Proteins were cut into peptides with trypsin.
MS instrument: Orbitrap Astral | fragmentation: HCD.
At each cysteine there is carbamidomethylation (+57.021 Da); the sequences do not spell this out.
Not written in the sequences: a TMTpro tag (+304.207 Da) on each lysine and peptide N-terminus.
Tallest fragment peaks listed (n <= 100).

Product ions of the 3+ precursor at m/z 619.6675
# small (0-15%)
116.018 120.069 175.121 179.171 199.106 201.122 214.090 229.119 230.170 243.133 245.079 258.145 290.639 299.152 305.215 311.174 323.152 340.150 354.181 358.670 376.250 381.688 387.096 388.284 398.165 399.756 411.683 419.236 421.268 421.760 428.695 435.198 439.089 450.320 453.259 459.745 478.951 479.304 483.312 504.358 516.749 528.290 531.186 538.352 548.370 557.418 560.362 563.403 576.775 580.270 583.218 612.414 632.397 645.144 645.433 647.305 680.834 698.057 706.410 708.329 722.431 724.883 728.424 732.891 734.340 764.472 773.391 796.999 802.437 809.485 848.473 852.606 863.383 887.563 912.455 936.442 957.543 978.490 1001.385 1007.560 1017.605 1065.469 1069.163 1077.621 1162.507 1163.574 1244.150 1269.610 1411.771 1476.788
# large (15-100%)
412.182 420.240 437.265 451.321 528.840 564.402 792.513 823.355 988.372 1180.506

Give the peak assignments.
whole tag	305.22
b1+	420.24
y1+	451.32
y2+	564.40
b2+	580.27
b3+	708.33
y4+	792.51
b4+	823.36
b5+	936.44
y6-NH3+	1017.61
b7-H2O+	1162.51
b7+	1180.51

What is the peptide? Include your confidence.
DCQDLEDLIK 99%

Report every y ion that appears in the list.
y1, y2 and y4.